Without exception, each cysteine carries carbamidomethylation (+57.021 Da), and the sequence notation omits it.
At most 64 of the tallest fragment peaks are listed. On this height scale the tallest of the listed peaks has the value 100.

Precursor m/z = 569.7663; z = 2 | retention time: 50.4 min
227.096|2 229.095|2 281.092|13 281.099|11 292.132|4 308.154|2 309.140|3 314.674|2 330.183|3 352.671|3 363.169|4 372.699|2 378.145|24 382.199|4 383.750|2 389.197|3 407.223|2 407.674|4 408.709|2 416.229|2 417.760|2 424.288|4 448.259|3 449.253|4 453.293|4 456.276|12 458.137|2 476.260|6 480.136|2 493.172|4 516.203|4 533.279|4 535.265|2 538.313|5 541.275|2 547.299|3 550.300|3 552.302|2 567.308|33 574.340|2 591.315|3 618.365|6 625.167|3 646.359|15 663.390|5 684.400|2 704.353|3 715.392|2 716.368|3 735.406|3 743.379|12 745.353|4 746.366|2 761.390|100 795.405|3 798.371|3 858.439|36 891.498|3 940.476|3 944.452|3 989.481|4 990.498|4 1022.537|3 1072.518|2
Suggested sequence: GHPALGLDPMM (confidence 99%)
Theoretical neutral mass: 1137.5311 Da | Explained intensity: 62% | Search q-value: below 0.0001
Peak annotations: y2+ = 281.099 | b7-H2O++ = 314.674 | b4+ = 363.169 | y3+ = 378.145 | b5+ = 476.260 | y4+ = 493.172 | b6+ = 533.279 | internal PALGLD = 567.308 | a7+ = 618.365 | b7+ = 646.359 | b8-H2O+ = 743.379 | b8+ = 761.390 | b9+ = 858.439 | y9+ = 944.452 | b10+ = 989.481

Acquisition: The sample was digested using trypsin.